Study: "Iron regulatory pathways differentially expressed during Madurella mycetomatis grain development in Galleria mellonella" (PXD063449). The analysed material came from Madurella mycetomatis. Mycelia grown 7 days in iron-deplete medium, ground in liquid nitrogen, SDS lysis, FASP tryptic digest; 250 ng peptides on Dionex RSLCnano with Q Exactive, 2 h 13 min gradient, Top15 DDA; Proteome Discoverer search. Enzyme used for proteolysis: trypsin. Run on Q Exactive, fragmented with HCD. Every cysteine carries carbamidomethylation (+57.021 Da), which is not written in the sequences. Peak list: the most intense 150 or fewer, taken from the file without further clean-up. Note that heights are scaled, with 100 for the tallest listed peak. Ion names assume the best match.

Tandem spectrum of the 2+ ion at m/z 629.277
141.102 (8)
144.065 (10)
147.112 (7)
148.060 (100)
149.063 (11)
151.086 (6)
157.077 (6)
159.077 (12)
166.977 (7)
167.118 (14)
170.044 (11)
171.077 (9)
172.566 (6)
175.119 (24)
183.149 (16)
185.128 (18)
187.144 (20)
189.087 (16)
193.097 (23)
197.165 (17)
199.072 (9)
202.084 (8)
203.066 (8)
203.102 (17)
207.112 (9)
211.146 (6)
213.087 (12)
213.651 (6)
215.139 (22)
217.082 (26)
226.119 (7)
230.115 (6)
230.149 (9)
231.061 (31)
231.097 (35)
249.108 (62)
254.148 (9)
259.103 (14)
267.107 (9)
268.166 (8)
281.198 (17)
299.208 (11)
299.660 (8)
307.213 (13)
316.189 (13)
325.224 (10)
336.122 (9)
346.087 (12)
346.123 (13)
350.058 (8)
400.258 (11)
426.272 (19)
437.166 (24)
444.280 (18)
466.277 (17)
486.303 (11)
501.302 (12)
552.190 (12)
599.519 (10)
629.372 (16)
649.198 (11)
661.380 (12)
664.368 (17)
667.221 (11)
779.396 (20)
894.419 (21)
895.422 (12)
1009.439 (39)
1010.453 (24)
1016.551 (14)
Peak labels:
* 148.060 = y1
* 249.108 = y2
* 1009.439 = b9
* 231.097 = y2-H2O
* 437.166 = internal-TGYD
* 894.419 = b8
* 779.396 = b7
* 426.272 = b4-H2O
* 444.280 = b4
* 664.368 = b6
* 316.189 = internal-TLT
* 346.123 = y3-H2O
* 501.302 = b5
* 895.422 = b8 13C
* 346.087 = internal-DDD
* 149.063 = y1 13C
* 325.224 = b3-H2O
* 230.149 = b2
Interpretation: KTLTGYDDDTE (firm)
Molecular formula: C52H80N12O24
Matched intensity: 41%
Bond coverage: 8 of 10
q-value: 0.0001
From protein: NADH-ubiquinone oxidoreductase 9.5 kDa subunit (MMYC01_210261, A0A175VPC0)
Protein positions: 70-80
Observed mass: 1256.539 Da